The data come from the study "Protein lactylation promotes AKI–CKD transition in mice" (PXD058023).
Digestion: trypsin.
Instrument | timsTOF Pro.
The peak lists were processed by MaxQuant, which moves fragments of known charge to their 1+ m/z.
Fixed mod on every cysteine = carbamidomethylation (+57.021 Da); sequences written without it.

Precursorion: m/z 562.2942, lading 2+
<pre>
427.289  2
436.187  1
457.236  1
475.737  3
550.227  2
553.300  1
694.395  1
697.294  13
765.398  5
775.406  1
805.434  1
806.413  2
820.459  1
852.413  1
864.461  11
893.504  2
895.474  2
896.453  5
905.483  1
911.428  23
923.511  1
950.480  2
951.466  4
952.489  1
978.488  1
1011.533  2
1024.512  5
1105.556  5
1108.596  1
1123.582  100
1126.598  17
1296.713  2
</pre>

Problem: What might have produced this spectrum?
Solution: VLK(hib)FNCEK (90%)

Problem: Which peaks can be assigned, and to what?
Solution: b3 427.289, y3 436.187, y4 550.227, y5 697.294, y6 911.428, y7 1024.512, precursor 1123.582

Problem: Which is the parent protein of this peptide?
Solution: Cytochrome c oxidase assembly factor 7 (Coa7, Q921H9), residues 57 to 64.

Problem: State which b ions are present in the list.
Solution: b3.